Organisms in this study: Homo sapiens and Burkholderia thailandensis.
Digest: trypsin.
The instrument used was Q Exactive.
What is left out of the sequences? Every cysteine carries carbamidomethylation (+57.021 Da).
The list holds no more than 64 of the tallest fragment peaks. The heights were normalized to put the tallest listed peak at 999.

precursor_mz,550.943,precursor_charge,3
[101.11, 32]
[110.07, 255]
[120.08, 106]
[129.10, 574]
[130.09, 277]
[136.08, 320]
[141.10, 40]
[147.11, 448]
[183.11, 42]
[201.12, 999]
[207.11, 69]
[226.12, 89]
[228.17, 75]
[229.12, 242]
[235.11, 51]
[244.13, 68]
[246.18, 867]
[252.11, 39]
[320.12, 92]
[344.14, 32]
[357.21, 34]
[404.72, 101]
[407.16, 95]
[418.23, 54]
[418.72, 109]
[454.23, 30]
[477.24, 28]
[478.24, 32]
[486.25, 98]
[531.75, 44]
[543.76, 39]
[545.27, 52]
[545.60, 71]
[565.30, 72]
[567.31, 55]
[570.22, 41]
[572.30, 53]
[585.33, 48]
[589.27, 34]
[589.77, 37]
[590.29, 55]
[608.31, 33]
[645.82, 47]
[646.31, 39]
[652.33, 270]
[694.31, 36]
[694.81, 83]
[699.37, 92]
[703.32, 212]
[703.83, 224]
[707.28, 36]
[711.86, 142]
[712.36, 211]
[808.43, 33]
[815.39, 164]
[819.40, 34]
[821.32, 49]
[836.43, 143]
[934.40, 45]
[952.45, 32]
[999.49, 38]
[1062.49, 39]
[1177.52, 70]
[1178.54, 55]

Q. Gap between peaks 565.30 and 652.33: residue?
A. The separation is 87.03, consistent with serine (S) at residue mass 87.03.

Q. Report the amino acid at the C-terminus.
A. K, lysine.

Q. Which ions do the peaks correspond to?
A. 147.11 y1 +K; 246.18 y2 +V; 418.23 y4 +GD; 565.30 y5 +F; 652.33 y6 +S; 815.39 y7 +Y; 952.45 y8 +H; 590.29 y10²⁺ +LN; 711.86 y12²⁺ +DK; 229.12 b2 +DL; 344.14 b3 +D; 585.33 b5 +KL; 699.37 b6 +N; 836.43 b7 +H; 418.72 b7²⁺; 999.49 b8 +Y; 543.76 b9²⁺ +S; 703.32 b12²⁺ +FGD; 129.10 y1-H2O; 130.09 y1-NH3; 228.17 y2-H2O; 454.23 b4-H2O; 567.31 b5-H2O; 819.40 b7-NH3; 694.31 b12-H2O²⁺; 694.81 b12-NH3²⁺; 201.12 a2; 808.43 a7; 545.27 prec-NH3³⁺; 207.11 internal SF-CO; 235.11 internal SF; 244.13 internal DK; 252.11 internal NH; 320.12 internal FGD; 357.21 internal LDK; 407.16 internal SFGD; 101.11 imm. K; 110.07 imm. H; 120.08 imm. F; 136.08 imm. Y; 545.60 prec-NH3³⁺ 13C; 703.83 b12²⁺ 13C; 712.36 y12²⁺ 13C

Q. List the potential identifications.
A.
- DLDKLNHYSFGDVK, probability 99%

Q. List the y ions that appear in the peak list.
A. y1, y2, y4, y5, y6, y7, y8, y10 and y12.

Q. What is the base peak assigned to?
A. m/z 201.12 = a2; the first 2 residues (DL), charge 1+, minus CO.

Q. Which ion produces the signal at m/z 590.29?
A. The ion at m/z 590.29 is y10²⁺, corresponding to the last 10 residues (LNHYSFGDVK), charge 2+.